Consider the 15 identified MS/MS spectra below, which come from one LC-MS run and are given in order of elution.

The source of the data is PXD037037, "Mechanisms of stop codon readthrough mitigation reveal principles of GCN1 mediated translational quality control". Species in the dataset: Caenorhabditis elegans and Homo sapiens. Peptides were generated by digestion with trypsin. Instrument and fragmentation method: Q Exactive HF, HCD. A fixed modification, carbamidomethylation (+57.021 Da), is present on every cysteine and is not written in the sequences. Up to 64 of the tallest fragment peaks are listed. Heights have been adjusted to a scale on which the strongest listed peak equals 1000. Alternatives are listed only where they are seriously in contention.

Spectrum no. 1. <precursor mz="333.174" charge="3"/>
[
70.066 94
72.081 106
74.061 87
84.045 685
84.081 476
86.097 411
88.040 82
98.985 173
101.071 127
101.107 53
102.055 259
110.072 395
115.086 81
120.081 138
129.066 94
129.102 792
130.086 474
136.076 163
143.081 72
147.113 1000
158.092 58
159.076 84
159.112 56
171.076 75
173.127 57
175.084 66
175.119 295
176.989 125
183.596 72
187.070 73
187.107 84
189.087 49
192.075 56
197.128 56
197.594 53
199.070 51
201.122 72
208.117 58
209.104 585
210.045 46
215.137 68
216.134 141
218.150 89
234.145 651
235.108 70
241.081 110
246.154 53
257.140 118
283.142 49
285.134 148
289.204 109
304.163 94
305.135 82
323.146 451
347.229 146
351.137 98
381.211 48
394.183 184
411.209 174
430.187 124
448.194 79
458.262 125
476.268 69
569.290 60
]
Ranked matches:
1. AHNAQELSK [0.99]
Chemical formula: C41H68N14O15 | Taxon: Caenorhabditis elegans
Assigned peaks:
74.06  y1++
84.05  E-H2O immonium
84.08  K-NH3 immonium
86.10  L/I immonium
101.07  Q immonium
101.11  K immonium
102.06  E immonium
110.07  H immonium
129.10  y1-H2O+
130.09  y1-NH3+
147.11  y1+
173.13  internal LS-CO
197.59  b4++
201.12  internal LS
209.10  b2+
216.13  y2-H2O+
234.15  y2+
305.14  b3-H2O+
323.15  b3+
347.23  y3+
394.18  b4+
458.26  y4-H2O+
476.27  y4+

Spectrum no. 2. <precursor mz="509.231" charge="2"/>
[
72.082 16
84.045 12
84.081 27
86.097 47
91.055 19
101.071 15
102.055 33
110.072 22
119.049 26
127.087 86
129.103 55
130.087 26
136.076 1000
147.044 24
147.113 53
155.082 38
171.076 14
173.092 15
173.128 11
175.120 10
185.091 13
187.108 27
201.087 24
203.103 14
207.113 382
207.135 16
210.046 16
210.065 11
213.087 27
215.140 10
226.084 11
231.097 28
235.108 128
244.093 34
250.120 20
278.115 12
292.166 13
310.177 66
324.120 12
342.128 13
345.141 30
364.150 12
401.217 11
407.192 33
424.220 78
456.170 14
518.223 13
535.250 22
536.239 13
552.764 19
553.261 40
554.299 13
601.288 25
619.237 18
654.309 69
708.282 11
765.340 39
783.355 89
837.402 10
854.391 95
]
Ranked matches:
1. YAETENYK [0.99]
Chemical formula: C45H64N10O17 | Taxon: Caenorhabditis elegans
Assigned peaks:
84.05  E-H2O immonium
84.08  K-NH3 immonium
102.06  E immonium
129.10  y1-H2O+
130.09  y1-NH3+
136.08  Y immonium
147.11  y1+
173.09  internal AE-CO
201.09  internal AE
203.10  internal ET-CO
207.11  a2+
213.09  internal ET-H2O
226.08  internal EN-H2O
231.10  internal ET
235.11  b2+
244.09  internal EN
250.12  internal NY-CO
278.12  internal NY
292.17  y2-H2O+
310.18  y2+
345.14  internal TEN
364.15  b3+
407.19  y3-NH3+
424.22  y3+
535.25  y4-H2O+
536.24  y4-NH3+
553.26  y4+
654.31  y5+
708.28  b6+
765.34  y6-H2O+
783.36  y6+
854.39  y7+

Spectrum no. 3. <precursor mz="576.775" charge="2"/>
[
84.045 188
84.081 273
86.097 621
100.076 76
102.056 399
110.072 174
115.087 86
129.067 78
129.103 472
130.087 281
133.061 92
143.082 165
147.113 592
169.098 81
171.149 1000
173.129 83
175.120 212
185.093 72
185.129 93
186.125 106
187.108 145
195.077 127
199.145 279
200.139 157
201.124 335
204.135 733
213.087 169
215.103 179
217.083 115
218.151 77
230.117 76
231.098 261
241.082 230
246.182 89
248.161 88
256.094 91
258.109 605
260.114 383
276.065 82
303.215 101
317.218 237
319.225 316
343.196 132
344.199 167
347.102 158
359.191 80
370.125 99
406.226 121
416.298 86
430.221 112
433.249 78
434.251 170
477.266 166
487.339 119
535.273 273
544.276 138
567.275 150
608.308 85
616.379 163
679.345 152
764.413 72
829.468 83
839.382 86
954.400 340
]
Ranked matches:
1. VVDCAMTQTK [0.99]
Chemical formula: C46H81N13O17S2 | Taxon: Caenorhabditis elegans
Assigned peaks:
84.05  Q-NH3 immonium
84.08  K-NH3 immonium
129.10  y1-H2O+
130.09  y1-NH3+
147.11  y1+
171.15  a2+
199.15  b2+
248.16  y2+
347.10  internal DCA
359.19  y3-NH3+
477.27  y4+
608.31  y5+
679.35  y6+
839.38  y7+
954.40  y8+

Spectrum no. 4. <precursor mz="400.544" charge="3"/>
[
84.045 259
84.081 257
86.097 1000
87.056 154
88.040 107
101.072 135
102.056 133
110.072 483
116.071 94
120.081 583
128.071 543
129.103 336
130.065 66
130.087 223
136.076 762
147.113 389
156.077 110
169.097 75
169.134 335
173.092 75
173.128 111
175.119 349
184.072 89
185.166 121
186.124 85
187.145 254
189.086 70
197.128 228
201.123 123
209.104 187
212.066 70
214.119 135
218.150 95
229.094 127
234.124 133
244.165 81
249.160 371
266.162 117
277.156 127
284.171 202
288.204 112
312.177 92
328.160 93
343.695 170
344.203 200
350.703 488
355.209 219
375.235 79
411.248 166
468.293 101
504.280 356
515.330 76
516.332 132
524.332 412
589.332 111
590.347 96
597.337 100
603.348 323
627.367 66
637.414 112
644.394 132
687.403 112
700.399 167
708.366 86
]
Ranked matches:
1. VNNFQEIAHK [0.99]
Chemical formula: C53H82N16O16 | Taxon: Caenorhabditis elegans
Assigned peaks:
84.05  E-H2O immonium
84.08  K-NH3 immonium
86.10  L/I immonium
87.06  N immonium
101.07  Q immonium
102.06  E immonium
110.07  H immonium
120.08  F immonium
129.10  y1-H2O+
130.09  y1-NH3+
147.11  y1+
186.12  a2+
214.12  b2+
266.16  y2-H2O+
284.17  y2+
328.16  b3+
355.21  y3+
468.29  y4+
597.34  y5+
708.37  y6-NH3+

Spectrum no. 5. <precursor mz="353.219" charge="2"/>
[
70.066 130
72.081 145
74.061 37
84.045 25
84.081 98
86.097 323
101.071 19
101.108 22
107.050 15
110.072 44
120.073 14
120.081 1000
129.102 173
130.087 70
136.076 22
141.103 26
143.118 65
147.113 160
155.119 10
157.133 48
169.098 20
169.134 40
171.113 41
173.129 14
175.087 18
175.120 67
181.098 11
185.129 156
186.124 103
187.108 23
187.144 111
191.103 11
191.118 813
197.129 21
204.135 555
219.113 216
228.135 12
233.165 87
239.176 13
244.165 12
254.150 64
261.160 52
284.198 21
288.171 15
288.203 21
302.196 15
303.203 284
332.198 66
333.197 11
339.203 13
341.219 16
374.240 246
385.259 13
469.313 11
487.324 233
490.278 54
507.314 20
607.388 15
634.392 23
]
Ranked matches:
1. AFLAVGK [0.99]
Chemical formula: C34H56N8O8 | Taxon: Caenorhabditis elegans
Assigned peaks:
72.08  V immonium
84.08  K-NH3 immonium
86.10  L/I immonium
101.11  K immonium
120.08  F immonium
129.10  y1-H2O+
130.09  y1-NH3+
143.12  internal AV-CO
147.11  y1+
157.13  internal LA-CO
171.11  internal AV
185.13  internal LA
186.12  y2-H2O+
187.11  y2-NH3+
191.12  a2+
204.14  y2+
219.11  b2+
228.14  internal AVG
233.17  internal FL-CO
244.17  y5++
261.16  internal FL
284.20  internal LAV
303.20  y3+
332.20  b3+
341.22  internal LAVG
374.24  y4+
487.32  y5+
634.39  y6+

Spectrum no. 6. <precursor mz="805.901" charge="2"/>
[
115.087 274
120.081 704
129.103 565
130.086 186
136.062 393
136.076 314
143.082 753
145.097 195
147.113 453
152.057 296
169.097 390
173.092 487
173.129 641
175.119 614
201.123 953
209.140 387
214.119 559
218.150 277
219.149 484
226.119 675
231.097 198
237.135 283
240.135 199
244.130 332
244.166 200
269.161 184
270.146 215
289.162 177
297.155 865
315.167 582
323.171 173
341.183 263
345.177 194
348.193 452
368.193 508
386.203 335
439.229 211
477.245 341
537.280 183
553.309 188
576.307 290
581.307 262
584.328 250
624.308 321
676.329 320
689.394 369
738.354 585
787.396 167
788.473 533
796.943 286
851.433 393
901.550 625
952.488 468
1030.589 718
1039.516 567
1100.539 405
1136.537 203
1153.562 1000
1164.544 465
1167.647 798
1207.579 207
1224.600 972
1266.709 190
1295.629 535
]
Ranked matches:
1. AAATAANSTINSTFNR at M+1 [0.90]
Chemical formula: C66H108N22O25
Assigned peaks:
115.09  a2+
120.08  F immonium
143.08  b2+
145.10  internal AT-CO
173.09  internal AT
175.12  y1+
214.12  b3+
226.12  internal AAT-H2O
244.13  internal AAT
289.16  y2+
297.16  b4-H2O+
315.17  b4+
368.19  b5-H2O+
386.20  b5+
439.23  b6-H2O+
537.28  y4+
624.31  y5+
738.35  y6+
851.43  y7+
952.49  y8+
1039.52  y9+
1136.54  y10-NH3+
1153.56  y10+
1207.58  y11-NH3+
1224.60  y11+
1295.63  y12+
Apparently also in the isolation window: KTDVHEIVLVGGSTR/2 at m/z 805.95, with b3+ 345.18, y5+ 477.25, y6+ 576.31, b5+ 581.31, y7+ 689.39, y9+ 901.55, y10+ 1030.59, y11+ 1167.65, y12+ 1266.71

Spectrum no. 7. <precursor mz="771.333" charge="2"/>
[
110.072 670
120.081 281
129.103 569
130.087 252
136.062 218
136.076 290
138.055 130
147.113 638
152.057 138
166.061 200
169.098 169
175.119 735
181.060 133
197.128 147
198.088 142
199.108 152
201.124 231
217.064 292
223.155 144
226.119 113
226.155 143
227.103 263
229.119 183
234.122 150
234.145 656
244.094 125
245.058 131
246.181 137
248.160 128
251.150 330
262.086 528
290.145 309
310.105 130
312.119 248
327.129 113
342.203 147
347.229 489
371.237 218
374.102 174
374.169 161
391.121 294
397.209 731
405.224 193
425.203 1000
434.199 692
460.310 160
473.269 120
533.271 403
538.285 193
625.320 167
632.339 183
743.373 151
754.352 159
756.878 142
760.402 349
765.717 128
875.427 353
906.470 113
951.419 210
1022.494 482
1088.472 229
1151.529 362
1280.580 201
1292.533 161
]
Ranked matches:
1. M[Oxidation]NEEFDQVVGSDR [0.99]
Chemical formula: C62H96N18O26S
Assigned peaks:
120.08  F immonium
175.12  y1+
198.09  b2-CH4SO+
245.06  b2-NH3+
262.09  b2+
290.15  y2+
327.13  b3-CH4SO+
374.10  b3-NH3+
391.12  b3+
434.20  y4+
533.27  y5+
632.34  y6+
743.37  y7-NH3+
760.40  y7+
875.43  y8+
1022.49  y9+
1151.53  y10+
1280.58  y11+

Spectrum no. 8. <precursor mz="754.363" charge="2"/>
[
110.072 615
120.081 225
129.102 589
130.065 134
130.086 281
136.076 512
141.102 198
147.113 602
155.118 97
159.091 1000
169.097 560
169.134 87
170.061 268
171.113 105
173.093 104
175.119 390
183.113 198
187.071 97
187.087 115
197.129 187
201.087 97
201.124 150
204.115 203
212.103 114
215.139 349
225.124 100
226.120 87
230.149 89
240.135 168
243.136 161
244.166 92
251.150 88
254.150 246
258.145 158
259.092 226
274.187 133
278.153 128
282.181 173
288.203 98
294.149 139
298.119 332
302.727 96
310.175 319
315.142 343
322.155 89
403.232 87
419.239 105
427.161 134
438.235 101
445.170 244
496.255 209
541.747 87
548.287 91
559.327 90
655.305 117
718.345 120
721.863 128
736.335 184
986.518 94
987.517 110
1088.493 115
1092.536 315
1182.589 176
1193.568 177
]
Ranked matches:
1. WQTPNSDQIYQK [0.90]
Chemical formula: C67H98N18O22 | Taxon: Caenorhabditis elegans
Assigned peaks:
129.10  y1-H2O+
130.09  y1-NH3+
136.08  Y immonium
147.11  y1+
159.09  W immonium
258.15  y2-NH3+
298.12  b2-NH3+
315.14  b2+
438.24  y3+
445.17  internal NSDQ
655.31  internal PNSDQI
1092.54  y9+
1193.57  y10+

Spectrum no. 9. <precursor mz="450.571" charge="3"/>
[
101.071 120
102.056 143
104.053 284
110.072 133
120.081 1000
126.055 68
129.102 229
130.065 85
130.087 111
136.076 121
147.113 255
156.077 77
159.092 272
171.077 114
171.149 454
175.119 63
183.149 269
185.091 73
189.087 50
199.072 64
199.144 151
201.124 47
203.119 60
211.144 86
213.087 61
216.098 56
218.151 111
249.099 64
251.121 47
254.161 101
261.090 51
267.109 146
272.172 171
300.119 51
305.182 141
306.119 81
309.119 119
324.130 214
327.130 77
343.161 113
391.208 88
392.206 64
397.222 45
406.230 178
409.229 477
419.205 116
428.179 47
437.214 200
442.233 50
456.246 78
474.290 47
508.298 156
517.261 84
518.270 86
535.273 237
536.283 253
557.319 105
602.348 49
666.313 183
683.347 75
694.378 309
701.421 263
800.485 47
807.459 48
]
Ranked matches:
1. ESQTPIWVPRH [0.99]
Chemical formula: C61H92N18O17 | Taxon: Caenorhabditis elegans
Assigned peaks:
101.07  Q immonium
102.06  a1+
110.07  H immonium
156.08  y1+
159.09  W immonium
189.09  a2+
199.07  b2-H2O+
327.13  b3-H2O+
392.21  y3-NH3+
397.22  internal PIW
409.23  y3+
428.18  b4-H2O+
508.30  y4+
694.38  y5+
807.46  y6+
Apparently also in the isolation window: EHGLVFMETSAK/3 at m/z 450.22, with y1+ 147.11, y2+ 218.15, b2+ 267.11, y3+ 305.18, b3+ 324.13, y4+ 406.23, b4+ 437.21, y5+ 535.27, b5+ 536.28, y6+ 666.31, b6+ 683.35

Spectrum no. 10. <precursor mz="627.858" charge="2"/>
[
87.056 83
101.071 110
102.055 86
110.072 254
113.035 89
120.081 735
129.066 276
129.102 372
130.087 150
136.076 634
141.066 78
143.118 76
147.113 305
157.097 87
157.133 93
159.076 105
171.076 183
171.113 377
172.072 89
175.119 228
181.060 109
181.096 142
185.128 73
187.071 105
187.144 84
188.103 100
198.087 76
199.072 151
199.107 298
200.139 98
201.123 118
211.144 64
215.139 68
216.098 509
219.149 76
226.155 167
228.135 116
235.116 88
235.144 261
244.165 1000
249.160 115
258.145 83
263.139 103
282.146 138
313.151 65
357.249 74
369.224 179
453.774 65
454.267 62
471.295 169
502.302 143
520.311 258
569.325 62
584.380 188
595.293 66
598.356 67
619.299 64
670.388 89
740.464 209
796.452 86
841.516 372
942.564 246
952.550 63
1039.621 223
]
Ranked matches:
1. TNPTTGVINLPK [0.99]
Chemical formula: C55H95N15O18 | Taxon: Caenorhabditis elegans
Assigned peaks:
87.06  N immonium
129.10  y1-H2O+
130.09  y1-NH3+
147.11  y1+
188.10  a2+
198.09  b2-H2O+
199.07  b2-NH3+
216.10  b2+
226.16  y2-H2O+
244.17  y2+
258.15  internal TGV
313.15  b3+
357.25  y3+
454.27  y4-NH3+
471.30  y4+
520.31  y10++
584.38  y5+
740.46  y7+
841.52  y8+
942.56  y9+
1039.62  y10+

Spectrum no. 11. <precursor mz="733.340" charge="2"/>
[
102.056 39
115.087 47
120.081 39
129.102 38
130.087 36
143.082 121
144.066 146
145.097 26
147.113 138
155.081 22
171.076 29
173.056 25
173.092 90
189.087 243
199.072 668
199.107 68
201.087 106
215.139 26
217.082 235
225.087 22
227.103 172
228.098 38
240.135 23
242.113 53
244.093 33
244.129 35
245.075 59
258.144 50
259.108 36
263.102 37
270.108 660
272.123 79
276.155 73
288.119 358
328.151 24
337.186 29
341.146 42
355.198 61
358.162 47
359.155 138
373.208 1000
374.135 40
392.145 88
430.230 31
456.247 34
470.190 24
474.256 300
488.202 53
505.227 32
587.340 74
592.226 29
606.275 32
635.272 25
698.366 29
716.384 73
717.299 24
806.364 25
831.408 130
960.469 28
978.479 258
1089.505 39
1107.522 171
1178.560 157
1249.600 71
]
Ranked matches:
1. DTAAEFDELTPEK [0.99]
Chemical formula: C63H96N14O26 | Taxon: Caenorhabditis elegans
Assigned peaks:
102.06  E immonium
115.09  internal AA-CO
120.08  F immonium
129.10  y1-H2O+
130.09  y1-NH3+
143.08  internal AA
145.10  internal TA-CO
147.11  y1+
155.08  internal TA-H2O
173.09  internal TA
189.09  a2+
199.07  b2-H2O+
199.11  internal TP
201.09  internal AE
215.14  internal LT
217.08  b2+
227.10  internal PE
244.13  internal TAA
245.08  internal DE
258.14  y2-H2O+
263.10  internal FD
270.11  b3-H2O+
272.12  internal AAE
276.16  y2+
288.12  b3+
328.15  internal TPE
341.15  b4-H2O+
355.20  y3-H2O+
358.16  internal DEL
359.16  b4+
373.21  y3+
374.14  internal EFD-H2O
392.15  internal EFD
456.25  y4-H2O+
470.19  b5-H2O+
474.26  y4+
488.20  b5+
505.23  internal FDEL
587.34  y5+
635.27  b6+
698.37  y6-H2O+
716.38  y6+
831.41  y7+
960.47  y8-H2O+
978.48  y8+
1089.51  y9-H2O+
1107.52  y9+
1178.56  y10+
1249.60  y11+

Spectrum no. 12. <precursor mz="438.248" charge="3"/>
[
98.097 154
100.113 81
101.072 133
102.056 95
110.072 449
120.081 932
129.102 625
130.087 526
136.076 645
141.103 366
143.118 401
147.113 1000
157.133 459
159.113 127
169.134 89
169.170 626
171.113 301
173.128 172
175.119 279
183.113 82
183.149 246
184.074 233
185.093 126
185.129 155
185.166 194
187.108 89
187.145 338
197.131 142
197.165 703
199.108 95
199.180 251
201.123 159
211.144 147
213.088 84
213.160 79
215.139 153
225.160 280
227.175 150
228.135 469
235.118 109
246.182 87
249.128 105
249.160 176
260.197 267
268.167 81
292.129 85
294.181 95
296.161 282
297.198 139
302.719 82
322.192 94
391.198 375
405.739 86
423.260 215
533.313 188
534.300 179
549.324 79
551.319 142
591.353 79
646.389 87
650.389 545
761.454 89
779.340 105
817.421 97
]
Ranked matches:
1. LAPTLAHLDFSK [0.90]
Chemical formula: C61H97N15O17 | Taxon: Caenorhabditis elegans
Assigned peaks:
110.07  H immonium
120.08  F immonium
129.10  y1-H2O+
130.09  y1-NH3+
147.11  y1+
157.13  a2+
185.13  b2+
296.16  y5-H2O++
817.42  y7+

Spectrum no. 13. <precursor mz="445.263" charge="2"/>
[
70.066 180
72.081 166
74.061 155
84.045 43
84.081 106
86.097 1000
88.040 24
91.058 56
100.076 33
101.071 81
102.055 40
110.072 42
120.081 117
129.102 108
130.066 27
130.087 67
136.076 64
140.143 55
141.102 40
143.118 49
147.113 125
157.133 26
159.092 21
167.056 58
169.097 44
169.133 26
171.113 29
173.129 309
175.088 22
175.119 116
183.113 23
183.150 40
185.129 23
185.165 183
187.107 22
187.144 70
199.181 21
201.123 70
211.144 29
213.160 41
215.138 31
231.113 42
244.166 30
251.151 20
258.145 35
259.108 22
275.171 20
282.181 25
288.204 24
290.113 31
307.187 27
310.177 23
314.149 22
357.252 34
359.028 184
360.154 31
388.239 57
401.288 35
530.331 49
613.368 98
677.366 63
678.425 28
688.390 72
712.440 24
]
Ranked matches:
1. LVM[Oxidation]ELIR [0.99]
Chemical formula: C39H72N10O11S | Taxon: Caenorhabditis elegans
Assigned peaks:
72.08  V immonium
84.05  E-H2O immonium
86.10  L/I immonium
102.06  E immonium
175.12  y1+
185.17  a2+
213.16  b2+
288.20  y2+
401.29  y3+
530.33  y4+
613.37  y5-CH4SO+
677.37  y5+
712.44  y6-CH4SO+

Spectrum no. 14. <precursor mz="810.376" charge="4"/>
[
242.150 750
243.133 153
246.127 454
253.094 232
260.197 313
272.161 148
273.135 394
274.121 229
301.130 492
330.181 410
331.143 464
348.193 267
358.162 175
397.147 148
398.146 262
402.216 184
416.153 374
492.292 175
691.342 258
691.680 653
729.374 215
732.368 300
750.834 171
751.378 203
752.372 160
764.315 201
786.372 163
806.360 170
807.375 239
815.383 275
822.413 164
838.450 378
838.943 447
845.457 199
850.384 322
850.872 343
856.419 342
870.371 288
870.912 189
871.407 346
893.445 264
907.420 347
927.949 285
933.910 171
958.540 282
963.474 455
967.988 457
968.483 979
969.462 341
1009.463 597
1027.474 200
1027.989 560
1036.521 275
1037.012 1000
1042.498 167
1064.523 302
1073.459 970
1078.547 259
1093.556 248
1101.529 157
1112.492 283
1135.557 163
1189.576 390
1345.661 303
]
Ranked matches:
1. HYDPVEELEYHDPLEAEAHAAYFEHVK [0.90]
Chemical formula: C148H204N36O47 | Taxon: Caenorhabditis elegans
Assigned peaks:
273.14  a2+
301.13  b2+
330.18  y5++
398.15  b3-H2O+
416.15  b3+
764.32  b12++
806.36  b21+++
822.41  y6+
856.42  y15++
870.37  b7+
893.45  y7+
933.91  b15++
1101.53  y9+
1112.49  b9+
Apparently also in the isolation window: CLGVFNLSSYTTEK/2 at m/z 809.89, with b2+ 274.12, b3+ 331.14, y9+ 1042.50, y10+ 1189.58, y12+ 1345.66

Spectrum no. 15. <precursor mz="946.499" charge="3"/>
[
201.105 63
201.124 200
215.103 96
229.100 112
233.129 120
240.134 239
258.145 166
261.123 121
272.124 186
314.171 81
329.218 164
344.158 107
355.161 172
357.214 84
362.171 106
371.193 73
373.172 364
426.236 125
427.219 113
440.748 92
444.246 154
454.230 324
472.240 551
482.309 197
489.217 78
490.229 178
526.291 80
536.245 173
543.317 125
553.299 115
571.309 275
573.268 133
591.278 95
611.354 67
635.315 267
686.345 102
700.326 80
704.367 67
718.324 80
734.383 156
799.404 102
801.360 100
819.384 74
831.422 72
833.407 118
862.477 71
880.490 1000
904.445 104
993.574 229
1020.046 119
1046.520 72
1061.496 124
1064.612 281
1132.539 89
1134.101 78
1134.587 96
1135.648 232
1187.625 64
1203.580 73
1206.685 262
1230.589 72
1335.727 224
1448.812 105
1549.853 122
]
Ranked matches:
1. VTGVDVPMPYTQTLEAAALPTAEHVVK [0.99]
Chemical formula: C127H205N31O40S | Taxon: Caenorhabditis elegans
Assigned peaks:
201.11  internal PM-CO
201.12  b2+
215.10  internal VD
229.10  internal PM
233.13  internal PY-CO
240.13  b3-H2O+
258.15  b3+
261.12  internal PY
272.12  internal GVD
314.17  internal VDV
329.22  a4+
344.16  internal PYT-H2O
357.21  b4+
362.17  internal PYT
371.19  internal GVDV
373.17  internal TGVD
440.75  y8++
444.25  a5+
454.23  b5-H2O+
472.24  b5+
482.31  y4+
489.22  internal PMPY
490.23  internal PYTQ
536.25  internal PTAEH
543.32  a6+
553.30  b6-H2O+
571.31  b6+
591.28  internal PYTQT
611.35  y5+
635.32  internal PTAEHV
704.37  internal PYTQTL
718.32  internal PMPYTQ
799.40  b8+
862.48  y8-H2O+
880.49  y8+
993.57  y9+
1020.05  y19++
1064.61  y10+
1134.10  y21++
1135.65  y11+
1206.69  y12+
1335.73  y13+
1448.81  y14+
1549.85  y15+